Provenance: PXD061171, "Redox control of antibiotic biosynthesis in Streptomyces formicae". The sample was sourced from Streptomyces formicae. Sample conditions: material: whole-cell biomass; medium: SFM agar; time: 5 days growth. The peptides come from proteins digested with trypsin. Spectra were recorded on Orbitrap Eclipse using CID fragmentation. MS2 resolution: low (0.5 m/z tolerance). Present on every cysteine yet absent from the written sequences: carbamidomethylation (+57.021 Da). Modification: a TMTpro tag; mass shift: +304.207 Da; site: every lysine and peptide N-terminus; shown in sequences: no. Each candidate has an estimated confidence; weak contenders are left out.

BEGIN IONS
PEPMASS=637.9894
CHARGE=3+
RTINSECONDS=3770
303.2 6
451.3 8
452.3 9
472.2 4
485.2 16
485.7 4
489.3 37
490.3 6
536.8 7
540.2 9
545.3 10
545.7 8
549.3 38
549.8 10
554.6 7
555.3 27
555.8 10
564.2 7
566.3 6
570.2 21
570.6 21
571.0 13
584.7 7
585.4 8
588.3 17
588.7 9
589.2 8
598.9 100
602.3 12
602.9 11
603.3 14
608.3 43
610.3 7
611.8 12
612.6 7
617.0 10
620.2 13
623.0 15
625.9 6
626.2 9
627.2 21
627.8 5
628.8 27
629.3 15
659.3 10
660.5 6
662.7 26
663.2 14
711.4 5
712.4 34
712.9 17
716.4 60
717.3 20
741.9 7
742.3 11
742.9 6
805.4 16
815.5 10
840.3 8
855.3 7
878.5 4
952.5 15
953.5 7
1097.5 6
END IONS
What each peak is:
y2 +QR 303.2
y3 +W 489.3
y4 +V 588.3
y5 +A 659.3
y6 +G 716.4
y7 +V 815.5
y9^2 +EQ 536.8
b3 +QYD 711.4
b4 +E 840.3
b6 +EQ 1097.5
b6^2 549.3
b7^2 +V 598.9
b8^2 +G 627.2
b9^2 +A 662.7
b10^2 +V 712.4
b11^2 +W 805.4
y4-H2O 570.2
b5-NH3 952.5
b6-H2O^2 540.2
y3 iso1 490.3
y6 iso1 717.3
b5-NH3 iso1 953.5
Suggested sequence: QYDEEQVGAVWQR - 0.99
Modifications: only the fixed ones
Formula: C78[13C]7H127N21[15N]2O27
Calculated monoisotopic mass: 1910.9447 Da
Precursor mass error: +0.9 ppm
Explained intensity: 51%
Backbone bonds with an ion: 8 of 12
From protein: Protein-N(5)-glutamine methyltransferase PrmC, methylates polypeptide chain release factors RF1 and RF2 (KY5_3750, A0A291QB27)
Location: 121-133
Order not fixed by the main ion series: Q1-D3, E5-Q6, Q12-R13